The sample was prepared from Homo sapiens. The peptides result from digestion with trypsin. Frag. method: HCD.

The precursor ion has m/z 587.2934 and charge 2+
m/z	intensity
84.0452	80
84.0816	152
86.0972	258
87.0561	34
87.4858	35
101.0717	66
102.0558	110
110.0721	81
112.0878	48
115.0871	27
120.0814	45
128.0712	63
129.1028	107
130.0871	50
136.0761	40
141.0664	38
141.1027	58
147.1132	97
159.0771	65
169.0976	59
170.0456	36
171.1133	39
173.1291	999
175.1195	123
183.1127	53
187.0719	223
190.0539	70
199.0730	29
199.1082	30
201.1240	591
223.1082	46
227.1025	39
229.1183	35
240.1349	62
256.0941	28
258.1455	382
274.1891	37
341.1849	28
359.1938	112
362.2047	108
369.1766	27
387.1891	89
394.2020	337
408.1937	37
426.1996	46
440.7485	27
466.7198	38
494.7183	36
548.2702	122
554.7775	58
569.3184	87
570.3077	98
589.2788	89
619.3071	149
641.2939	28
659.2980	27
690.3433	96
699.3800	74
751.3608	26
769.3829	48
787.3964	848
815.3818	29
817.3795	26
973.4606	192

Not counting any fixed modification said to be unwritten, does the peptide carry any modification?
None.

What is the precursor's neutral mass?
1172.572 Da, the result of (m/z minus 1.00728) times 2.

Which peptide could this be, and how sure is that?
1. SLGEPAAGEGSAK | confident

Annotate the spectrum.
84.0452 (imm E-H2O), 84.0816 (imm K-NH3), 86.0972 (imm L/I), 102.0558 (imm E), 129.1028 (y1-H2O), 130.0871 (y1-NH3), 141.0664 (int. SA-H2O), 141.1027 (int. PA-CO), 147.1132 (y1), 159.0771 (int. SA), 169.0976 (int. PA), 171.1133 (int. LG), 173.1291 (a2), 183.1127 (b2-H2O), 187.0719 (int. GE), 199.1082 (int. EP-CO), 201.1240 (b2), 227.1025 (int. EP), 240.1349 (b3-H2O), 258.1455 (b3), 359.1938 (a4), 362.2047 (y4), 369.1766 (b4-H2O), 387.1891 (b4), 394.2020 (y9 2+), 426.1996 (int. PAAGE), 548.2702 (y6), 619.3071 (y7), 690.3433 (y8), 769.3829 (y9-H2O), 787.3964 (y9), 973.4606 (y11)

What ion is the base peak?
m/z 173.1291 represents a2, namely the first 2 residues (SL), charge 1+, minus CO.

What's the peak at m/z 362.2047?
m/z: 362.2047 | Ion: y4 | Description: the last 4 residues (GSAK), charge 1+

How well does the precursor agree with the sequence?
The error is +4.2 ppm relative to the theoretical m/z of 587.2909.